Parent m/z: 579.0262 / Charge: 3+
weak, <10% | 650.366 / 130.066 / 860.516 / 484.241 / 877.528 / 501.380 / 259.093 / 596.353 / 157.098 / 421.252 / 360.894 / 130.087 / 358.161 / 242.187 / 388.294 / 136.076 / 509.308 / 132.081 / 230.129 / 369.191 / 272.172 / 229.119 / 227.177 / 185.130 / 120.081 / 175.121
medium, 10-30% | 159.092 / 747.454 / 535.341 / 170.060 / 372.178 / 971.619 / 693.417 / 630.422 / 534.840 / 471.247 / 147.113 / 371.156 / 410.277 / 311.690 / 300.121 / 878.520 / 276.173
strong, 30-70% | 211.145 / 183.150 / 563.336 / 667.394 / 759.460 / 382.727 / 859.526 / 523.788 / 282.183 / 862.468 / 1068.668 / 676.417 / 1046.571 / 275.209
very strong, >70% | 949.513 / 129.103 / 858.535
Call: WAKPLAPIVEELLKK (99%)
Calculated monoisotopic mass: 1734.0444 Da
Precursor mass error: +7.1 ppm
Share of listed intensity explained: 50%
Bond coverage: 10 of 14
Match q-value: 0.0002
Order not fixed by the main ion series: W1-L5
Fragment annotation:
ion	m/z
y1-18	129.103
y1-17	130.087
y1	147.113
W immonium	159.092
a2	230.129
y2	275.209
int PLA	282.183
int VEE	358.161
b3-17	369.191
int EEL	372.178
b7^2	382.727
y3	388.294
int AKPL	410.277
y7-17^2	421.252
int IVEE	471.247
y4	501.380
y9^2	534.840
b5	596.353
y5	630.422
b6-17	650.366
b6	667.394
y6	759.460
y7	858.535
b8-18	859.526
b8-17	860.516
b8	877.528
y8	971.619
y9	1068.668

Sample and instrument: Sample source (organism): Dictyostelium discoideum. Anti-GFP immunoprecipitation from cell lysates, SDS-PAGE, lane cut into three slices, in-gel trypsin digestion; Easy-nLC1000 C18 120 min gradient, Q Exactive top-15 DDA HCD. Proteins were cut into peptides with trypsin. Instrument: Q Exactive (fragmentation by HCD).